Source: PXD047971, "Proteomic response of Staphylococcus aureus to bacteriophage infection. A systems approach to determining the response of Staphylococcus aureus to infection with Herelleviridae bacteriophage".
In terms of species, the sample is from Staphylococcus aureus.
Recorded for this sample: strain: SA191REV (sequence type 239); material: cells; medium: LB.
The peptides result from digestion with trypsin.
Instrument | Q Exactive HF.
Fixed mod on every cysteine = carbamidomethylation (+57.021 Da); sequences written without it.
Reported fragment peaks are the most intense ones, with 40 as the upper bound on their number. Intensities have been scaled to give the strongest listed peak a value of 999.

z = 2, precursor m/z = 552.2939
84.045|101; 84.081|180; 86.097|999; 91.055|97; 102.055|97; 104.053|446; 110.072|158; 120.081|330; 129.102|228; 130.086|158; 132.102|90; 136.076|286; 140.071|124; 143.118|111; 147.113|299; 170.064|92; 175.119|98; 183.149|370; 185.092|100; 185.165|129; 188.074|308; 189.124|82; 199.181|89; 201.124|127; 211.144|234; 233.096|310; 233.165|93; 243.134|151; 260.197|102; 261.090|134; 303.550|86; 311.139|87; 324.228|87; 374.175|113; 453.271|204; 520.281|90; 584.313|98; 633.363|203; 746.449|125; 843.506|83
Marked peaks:
y1 147.113
y2 260.197
y4 520.281
y5 633.363
y6 746.449
y7 843.506
b2 261.090
b5 584.313
y1-H2O 129.102
y1-NH3 130.086
a2 233.096
int PI-CO 183.149
int PI 211.144
int LE 243.134
int PIL 324.228
int LEM 374.175
int EPIL 453.271
Imm-E-H2O 84.045
Imm-K-NH3 84.081
Imm-L/I 86.097
Imm-E 102.055
Imm-M 104.053
Sequence: MEPILEMIK - near certain
PTMs: none
Formula: C49H86N10O14S2
Calculated monoisotopic mass: 1102.5766 Da
Precursor mass error: -3.1 ppm
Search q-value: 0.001
Residues whose order the peaks leave open: M1-E2, E6-M7